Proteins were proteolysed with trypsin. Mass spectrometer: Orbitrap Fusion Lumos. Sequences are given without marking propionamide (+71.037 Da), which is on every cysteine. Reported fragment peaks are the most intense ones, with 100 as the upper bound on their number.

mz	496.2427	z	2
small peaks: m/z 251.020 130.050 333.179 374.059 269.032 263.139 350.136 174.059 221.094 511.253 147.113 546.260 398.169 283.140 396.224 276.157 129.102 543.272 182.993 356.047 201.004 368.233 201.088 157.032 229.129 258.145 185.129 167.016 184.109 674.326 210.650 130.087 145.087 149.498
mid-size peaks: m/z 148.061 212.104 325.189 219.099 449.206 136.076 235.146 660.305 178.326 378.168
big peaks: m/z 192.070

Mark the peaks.
y1 148.061; y2 219.099; y5 543.272; b2 263.139; b3 378.168; b4 449.206; b5 546.260; b6 660.305; y1-H2O 130.050; y2-H2O 201.088; a2 235.146; internal APN 283.140; internal PNL 325.189; internal YDA 350.136; internal APNL 396.224; internal DAPN 398.169; imm. Y 136.076

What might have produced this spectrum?
VYDAPNLAE
Match probability: 99%

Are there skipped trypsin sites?
No site was missed.

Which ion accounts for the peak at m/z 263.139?
The signal at m/z 263.139 corresponds to b2, namely the first 2 residues (VY), charge 1+.

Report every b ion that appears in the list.
b2, b3, b4, b5 and b6.